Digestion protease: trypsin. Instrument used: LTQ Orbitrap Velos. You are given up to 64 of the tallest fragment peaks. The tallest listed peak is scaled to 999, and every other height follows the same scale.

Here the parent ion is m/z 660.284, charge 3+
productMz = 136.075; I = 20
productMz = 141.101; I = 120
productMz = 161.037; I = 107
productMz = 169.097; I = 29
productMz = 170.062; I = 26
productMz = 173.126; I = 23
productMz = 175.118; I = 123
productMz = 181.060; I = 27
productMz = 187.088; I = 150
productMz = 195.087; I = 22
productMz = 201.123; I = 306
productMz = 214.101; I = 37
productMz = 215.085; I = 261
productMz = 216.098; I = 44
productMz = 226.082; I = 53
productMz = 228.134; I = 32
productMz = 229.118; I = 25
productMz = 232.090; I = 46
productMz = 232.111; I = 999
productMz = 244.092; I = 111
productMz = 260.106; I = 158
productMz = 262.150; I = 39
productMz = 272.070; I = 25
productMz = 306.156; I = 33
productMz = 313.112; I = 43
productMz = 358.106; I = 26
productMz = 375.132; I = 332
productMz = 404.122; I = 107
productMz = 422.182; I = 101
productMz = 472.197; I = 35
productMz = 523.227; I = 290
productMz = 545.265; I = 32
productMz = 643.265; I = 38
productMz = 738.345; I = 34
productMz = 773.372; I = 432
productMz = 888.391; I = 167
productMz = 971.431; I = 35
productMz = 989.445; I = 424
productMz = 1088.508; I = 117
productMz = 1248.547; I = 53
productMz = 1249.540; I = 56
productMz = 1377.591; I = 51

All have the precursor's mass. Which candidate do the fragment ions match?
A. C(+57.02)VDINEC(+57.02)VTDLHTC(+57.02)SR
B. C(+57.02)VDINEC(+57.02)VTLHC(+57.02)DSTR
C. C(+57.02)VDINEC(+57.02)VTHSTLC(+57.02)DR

(A)
Matched b and y ions stand at 12 for A, 8 for B and 8 for C.

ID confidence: 0.99
Peaks accounted for:
- 175.118: y1+
- 262.150: y2+
- 422.182: y3+
- 523.227: y4+
- 773.372: y6+
- 888.391: y7+
- 989.445: y8+
- 1088.508: y9+
- 1248.547: y10+
- 1377.591: y11+
- 260.106: b2+
- 375.132: b3+
- 643.265: y5-NH3+
- 971.431: y8-H2O+
- 232.111: a2+
- 173.126: internal VT-CO
- 201.123: internal VT
- 216.098: internal NE-CO
- 226.082: internal NE-H2O
- 228.134: internal IN
- 229.118: internal DI
- 244.092: internal NE
- 404.122: internal NEC(+57.02)